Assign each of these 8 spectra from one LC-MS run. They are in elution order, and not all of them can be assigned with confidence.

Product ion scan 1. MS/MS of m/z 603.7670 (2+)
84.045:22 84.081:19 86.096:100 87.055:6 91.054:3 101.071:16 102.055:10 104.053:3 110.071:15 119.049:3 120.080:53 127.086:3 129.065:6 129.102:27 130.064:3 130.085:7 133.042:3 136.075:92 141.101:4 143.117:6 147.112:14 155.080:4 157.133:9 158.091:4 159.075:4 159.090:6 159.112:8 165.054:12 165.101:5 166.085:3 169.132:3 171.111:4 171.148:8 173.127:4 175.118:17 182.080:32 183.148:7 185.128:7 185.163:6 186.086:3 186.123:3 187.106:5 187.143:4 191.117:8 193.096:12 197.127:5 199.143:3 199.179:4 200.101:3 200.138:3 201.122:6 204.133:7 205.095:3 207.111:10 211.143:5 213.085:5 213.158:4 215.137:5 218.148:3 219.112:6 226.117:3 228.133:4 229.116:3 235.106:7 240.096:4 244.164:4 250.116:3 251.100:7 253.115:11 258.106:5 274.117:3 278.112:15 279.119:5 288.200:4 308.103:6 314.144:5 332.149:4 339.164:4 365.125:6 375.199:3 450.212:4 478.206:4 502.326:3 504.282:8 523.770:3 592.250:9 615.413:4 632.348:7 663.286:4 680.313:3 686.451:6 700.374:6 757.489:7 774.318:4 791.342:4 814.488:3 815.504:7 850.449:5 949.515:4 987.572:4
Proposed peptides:
#1 FC(cam)GINAQYAY (0.95)
Specificity: one end was not made by the enzyme | Stretches of unproven order: F1-C2
Ions assigned:
y1+: 182.080
y2+: 253.115
b2+: 308.103
b3+: 365.125
b4+: 478.206
b5+: 592.250
b6+: 663.286
b7+: 791.342
y2-H2O+: 235.106
b7-NH3+: 774.318
a4+: 450.212
internal NAQ: 314.144
Q-NH3 immonium: 84.045
L/I immonium: 86.096
N immonium: 87.055
Q immonium: 101.071
F immonium: 120.080
C(cam) immonium: 133.042
Y immonium: 136.075

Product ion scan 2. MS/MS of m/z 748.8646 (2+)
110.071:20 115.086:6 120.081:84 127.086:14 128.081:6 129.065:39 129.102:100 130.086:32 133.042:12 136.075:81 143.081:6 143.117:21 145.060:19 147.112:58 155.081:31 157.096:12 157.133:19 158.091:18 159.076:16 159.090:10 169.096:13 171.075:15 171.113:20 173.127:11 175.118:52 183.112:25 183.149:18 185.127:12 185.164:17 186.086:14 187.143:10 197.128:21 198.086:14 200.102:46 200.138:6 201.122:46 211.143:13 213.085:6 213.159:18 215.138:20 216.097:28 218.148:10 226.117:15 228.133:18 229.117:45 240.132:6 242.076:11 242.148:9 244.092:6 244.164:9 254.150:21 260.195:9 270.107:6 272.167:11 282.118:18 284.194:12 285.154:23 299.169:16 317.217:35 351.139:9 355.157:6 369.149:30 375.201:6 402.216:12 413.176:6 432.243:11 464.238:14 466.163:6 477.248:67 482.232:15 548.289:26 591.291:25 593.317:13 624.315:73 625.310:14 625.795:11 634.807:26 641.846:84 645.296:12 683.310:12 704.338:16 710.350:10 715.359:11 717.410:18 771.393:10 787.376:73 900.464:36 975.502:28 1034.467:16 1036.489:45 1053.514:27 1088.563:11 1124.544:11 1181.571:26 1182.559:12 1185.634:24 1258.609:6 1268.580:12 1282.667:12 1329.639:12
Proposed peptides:
#1 LDSGAH(ox)IYFC(cam)GLK (0.90)
Stretches of unproven order: L1-D2
Ions assigned:
y1+: 147.112
y2+: 260.195
y3+: 317.217
y4+: 477.248
y5+: 624.315
y6+: 787.376
y7+: 900.464
y8+: 1053.514
y9+: 1124.544
y10+: 1181.571
y10++: 591.291
y11++: 634.807
b2+: 229.117
b7+: 710.350
y1-H2O+: 129.102
y1-NH3+: 130.086
y8-NH3+: 1036.489
y11-H2O++: 625.795
y12-H2O++: 683.310
b4-H2O+: 355.157
a2+: 201.122
internal SGA-H2O: 198.086
internal SGA: 216.097
internal GAH(ox): 282.118
internal SGAH(ox): 369.149
H immonium: 110.071
F immonium: 120.081
C(cam) immonium: 133.042
Y immonium: 136.075

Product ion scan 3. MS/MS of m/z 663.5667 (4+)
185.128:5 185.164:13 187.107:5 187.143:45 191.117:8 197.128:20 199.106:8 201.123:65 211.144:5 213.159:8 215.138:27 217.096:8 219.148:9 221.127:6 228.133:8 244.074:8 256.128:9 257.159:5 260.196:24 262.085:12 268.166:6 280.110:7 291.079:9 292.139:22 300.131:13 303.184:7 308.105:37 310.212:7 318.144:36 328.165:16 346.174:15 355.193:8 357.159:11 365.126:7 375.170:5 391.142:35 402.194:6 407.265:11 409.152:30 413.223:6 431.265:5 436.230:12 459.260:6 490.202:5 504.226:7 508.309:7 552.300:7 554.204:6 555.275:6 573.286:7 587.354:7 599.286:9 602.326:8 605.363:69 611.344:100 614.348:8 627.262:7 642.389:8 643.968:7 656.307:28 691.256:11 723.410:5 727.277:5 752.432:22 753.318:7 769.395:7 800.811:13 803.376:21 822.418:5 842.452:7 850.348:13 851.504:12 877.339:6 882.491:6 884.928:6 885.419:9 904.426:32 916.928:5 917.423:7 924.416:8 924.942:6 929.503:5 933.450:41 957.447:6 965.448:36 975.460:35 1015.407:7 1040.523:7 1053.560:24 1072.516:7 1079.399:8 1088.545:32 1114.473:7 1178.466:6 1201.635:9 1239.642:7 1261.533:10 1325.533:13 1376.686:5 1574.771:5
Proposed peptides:
#1 TVFC(cam)TIPH(cam)M(ox)DHWSDVFPTFLK (0.30)
#2 TVFC(cam)TIPHM(ox)DH(cam)WSDVFPTFLK (0.20)
#3 TVFC(cam)TIPHM(ox)D(cam)HWSDVFPTFLK (0.15)
#4 TVFC(cam)TIPH(cam)MDH(ox)WSDVFPTFLK (0.05)
Localization is not certain.
Ions assigned (first sequence):
y2+: 260.196
y3+: 407.265
y4+: 508.309
y5+: 605.363
y5++: 303.184
y6+: 752.432
y7+: 851.504
y9+: 1053.560
y10+: 1239.642
y11+: 1376.686
y14++: 916.928
y15++: 965.448
y15+++: 643.968
y17++: 1072.516
b2+: 201.123
y5-H2O+: 587.354
y14-CH4SO++: 884.928
y15-CH4SO++: 933.450
internal FPT-H2O: 328.165
internal FPT: 346.174
internal C(cam)TI-H2O: 357.159
internal C(cam)TI: 375.170
internal FC(cam)T-H2O: 391.142
internal FC(cam)T: 409.152
internal PTFL: 459.260
internal PH(cam)M(ox)D: 554.204
internal PH(cam)M(ox)DH: 691.256
internal PH(cam)M(ox)DHW: 877.339
y14++ M+1: 917.423

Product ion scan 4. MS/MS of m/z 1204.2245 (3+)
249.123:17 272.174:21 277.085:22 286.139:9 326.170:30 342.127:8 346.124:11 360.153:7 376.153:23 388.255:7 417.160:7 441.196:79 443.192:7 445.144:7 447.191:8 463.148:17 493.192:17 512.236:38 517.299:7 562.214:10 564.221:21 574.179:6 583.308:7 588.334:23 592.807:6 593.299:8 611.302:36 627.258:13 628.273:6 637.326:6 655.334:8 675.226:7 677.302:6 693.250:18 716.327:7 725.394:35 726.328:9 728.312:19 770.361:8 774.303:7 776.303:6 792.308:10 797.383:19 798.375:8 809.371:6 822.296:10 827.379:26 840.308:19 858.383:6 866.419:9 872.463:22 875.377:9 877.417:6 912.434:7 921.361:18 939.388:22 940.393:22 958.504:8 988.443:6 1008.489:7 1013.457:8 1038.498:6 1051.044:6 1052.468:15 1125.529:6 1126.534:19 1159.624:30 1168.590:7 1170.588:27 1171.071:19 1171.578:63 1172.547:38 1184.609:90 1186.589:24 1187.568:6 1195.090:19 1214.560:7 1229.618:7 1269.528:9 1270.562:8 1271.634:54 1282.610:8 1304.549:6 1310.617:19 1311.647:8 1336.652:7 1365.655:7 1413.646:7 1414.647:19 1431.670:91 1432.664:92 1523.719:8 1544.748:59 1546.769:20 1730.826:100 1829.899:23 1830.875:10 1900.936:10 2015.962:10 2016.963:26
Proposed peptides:
#1 FTEDAM(ox)EVITDPEVDAVWIC(cam)SPSQFHAEQIK with an M+2 precursor (0.99)
Stretches of unproven order: F1-T2, E3-D4, A5-E7, V8-I9, T10-D11, P12-V14, P22-Q24, Q29-K31
Ions assigned:
y3+: 388.255
y4+: 517.299
y5+: 588.334
y6+: 725.394
y7+: 872.463
y10+: 1184.609
y10++: 592.807
y11+: 1271.634
y12+: 1431.670
y13+: 1544.748
y14+: 1730.826
y15+: 1829.899
y16+: 1900.936
y17+: 2015.962
y17++: 1008.489
y20++: 1171.071
b2+: 249.123
b4+: 493.192
b7+: 840.308
b9+: 1052.468
y12-H2O+: 1413.646
y12-NH3+: 1414.647
b3-H2O+: 360.153
b6-H2O+: 693.250
b7-H2O+: 822.296
b8-CH4SO+: 875.377
b8-H2O+: 921.361
internal M(ox)E: 277.085
internal VDA: 286.139
internal PEV: 326.170
internal DPE: 342.127
internal TED: 346.124
internal M(ox)EV: 376.153
internal TEDA: 417.160
internal DPEV: 441.196
internal AM(ox)EV: 447.191
internal EDAM(ox): 463.148
internal PEVDA: 512.236
internal PEVDAV: 611.302
y20++ M+1: 1171.578
y12+ M+1: 1432.664
y17+ M+1: 2016.963

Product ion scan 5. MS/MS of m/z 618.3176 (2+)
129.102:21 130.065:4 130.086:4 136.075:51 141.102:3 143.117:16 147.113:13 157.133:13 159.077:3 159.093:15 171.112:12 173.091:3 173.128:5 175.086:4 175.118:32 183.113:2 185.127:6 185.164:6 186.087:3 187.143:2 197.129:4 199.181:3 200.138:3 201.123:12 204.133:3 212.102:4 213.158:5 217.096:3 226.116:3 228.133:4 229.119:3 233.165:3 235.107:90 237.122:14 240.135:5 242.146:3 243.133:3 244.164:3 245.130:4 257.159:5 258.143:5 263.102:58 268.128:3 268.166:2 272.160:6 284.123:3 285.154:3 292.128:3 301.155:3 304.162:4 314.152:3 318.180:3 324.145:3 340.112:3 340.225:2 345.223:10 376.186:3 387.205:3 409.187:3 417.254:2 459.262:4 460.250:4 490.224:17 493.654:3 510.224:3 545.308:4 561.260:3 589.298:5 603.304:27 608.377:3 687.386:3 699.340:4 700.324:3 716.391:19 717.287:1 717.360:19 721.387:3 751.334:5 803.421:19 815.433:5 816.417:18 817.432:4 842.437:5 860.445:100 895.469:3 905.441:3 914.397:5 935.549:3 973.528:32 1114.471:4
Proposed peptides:
#1 DFLGSLLE(cam)ER (0.70)
#2 DFLGSLLEE(cam)R (0.05)
Localization is not certain.
Ions assigned (first sequence):
y1+: 175.118
y2+: 304.162
y3+: 490.224
y4+: 603.304
y5+: 716.391
y6+: 803.421
y7+: 860.445
y8+: 973.528
b2+: 263.102
b3+: 376.186
y7-H2O+: 842.437
a2+: 235.107
internal LG-CO: 143.117
internal LG: 171.112
internal SL-CO: 173.128
internal SL-H2O: 183.113
internal SL: 201.123
internal LGS-H2O: 240.135
internal LGS: 258.143
internal FLG: 318.180

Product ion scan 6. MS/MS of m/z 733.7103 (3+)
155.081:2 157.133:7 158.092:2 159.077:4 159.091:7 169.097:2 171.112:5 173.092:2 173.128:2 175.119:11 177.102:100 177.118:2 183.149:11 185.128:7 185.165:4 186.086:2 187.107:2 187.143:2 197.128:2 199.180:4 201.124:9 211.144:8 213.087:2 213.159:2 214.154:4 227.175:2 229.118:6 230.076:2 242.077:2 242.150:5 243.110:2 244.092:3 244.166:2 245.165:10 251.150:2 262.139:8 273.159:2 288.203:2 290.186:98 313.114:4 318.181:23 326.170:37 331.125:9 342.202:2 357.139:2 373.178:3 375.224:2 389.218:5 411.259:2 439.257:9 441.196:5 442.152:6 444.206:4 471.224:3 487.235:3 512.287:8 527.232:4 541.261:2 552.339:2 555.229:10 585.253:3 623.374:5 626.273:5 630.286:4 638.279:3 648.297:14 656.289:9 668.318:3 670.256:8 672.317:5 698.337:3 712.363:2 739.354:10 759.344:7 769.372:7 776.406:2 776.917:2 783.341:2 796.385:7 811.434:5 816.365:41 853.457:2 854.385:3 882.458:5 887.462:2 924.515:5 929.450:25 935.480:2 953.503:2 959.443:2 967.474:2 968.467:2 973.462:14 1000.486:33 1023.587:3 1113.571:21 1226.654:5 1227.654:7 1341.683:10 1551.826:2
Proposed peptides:
#1 (cam)-FLAGSDPIDILAIGSC(cam)HIDK (0.75)
Ions assigned:
y2+: 262.139
y3+: 375.224
y4+: 512.287
y5+: 672.317
y6+: 759.344
y7+: 816.365
y8+: 929.450
y9+: 1000.486
y10+: 1113.571
y11+: 1226.654
y12+: 1341.683
y14+: 1551.826
y14++: 776.406
b2+: 318.181
b3+: 389.218
b6+: 648.297
b9+: 973.462
b6-H2O+: 630.286
a1+: 177.102
a2+: 290.186
internal LA-CO: 157.133
internal IG: 171.112
internal PI-CO: 183.149
internal LA: 185.128
internal IL-CO: 199.180
internal ID-CO: 201.124
internal PI: 211.144
internal DP: 213.087
internal IL: 227.175
internal ID: 229.118
internal LAG: 242.150
internal HI: 251.150
internal DPI: 326.170
internal AGSD: 331.125
internal IDI: 342.202
internal GSDP: 357.139
internal PIDI: 439.257
internal DPID: 441.196
internal GSC(cam)H: 442.152
internal PIDIL: 552.339
internal PIDILA: 623.374
y11+ M+1: 1227.654

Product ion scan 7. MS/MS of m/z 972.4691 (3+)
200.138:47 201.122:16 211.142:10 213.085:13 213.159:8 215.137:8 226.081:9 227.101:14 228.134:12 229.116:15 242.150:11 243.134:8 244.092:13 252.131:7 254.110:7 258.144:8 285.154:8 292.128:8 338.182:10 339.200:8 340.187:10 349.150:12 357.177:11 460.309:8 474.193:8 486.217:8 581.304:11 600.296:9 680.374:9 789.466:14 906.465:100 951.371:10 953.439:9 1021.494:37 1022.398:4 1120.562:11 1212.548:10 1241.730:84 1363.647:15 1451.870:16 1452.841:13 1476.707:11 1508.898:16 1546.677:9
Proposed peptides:
#1 NIPEFETAM(ox)EFILDQVDPEVAATYR with an M+1 precursor (0.85)
Stretches of unproven order: N1-I2, P3-L13, D14-Q15, P18-E19, A21-T23, Y24-R25
Ions assigned:
y2+: 338.182
y5+: 581.304
y6+: 680.374
y8+: 906.465
y9+: 1021.494
y10+: 1120.562
y12+: 1363.647
b2+: 228.134
a2+: 200.138
internal VAA: 242.150
internal IPE: 340.187
internal LDQ: 357.177

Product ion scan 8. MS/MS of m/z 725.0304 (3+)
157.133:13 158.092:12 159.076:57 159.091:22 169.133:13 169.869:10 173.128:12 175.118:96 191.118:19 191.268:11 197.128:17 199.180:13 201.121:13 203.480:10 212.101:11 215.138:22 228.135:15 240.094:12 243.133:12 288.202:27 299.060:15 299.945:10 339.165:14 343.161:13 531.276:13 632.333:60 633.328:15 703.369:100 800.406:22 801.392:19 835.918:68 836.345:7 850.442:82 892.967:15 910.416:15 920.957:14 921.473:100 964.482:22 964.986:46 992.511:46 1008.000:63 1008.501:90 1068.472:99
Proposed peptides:
#1 SASSGLATLEEIAAFATNELR + a sodium ion in place of a proton (+21.982 Da) (site open) (0.90)
Ions assigned:
y1+: 175.118
y2+: 288.202
y5+: 632.333
y6+: 703.369
y7+: 850.442
y8+: 921.473
y9+: 992.511
y14++: 800.406
y15++: 835.918
y18++: 964.482
y19++: 1008.000
b2+: 159.076
b11+: 1068.472
y1-NH3+: 158.092
internal TL-H2O: 197.128
internal TL: 215.138
internal EI: 243.133
y18++ M+1: 964.986
y19++ M+1: 1008.501

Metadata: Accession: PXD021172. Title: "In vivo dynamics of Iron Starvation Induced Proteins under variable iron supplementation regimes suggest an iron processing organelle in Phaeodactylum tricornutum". The sample analysed here came from Phaeodactylum tricornutum. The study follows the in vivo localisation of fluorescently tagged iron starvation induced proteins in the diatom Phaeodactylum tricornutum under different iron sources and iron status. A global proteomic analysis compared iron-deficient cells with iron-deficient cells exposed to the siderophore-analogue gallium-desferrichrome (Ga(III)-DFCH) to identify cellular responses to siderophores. Conditions of this sample: material: cells. The digestion used trypsin. Spectrometer: Q Exactive Plus.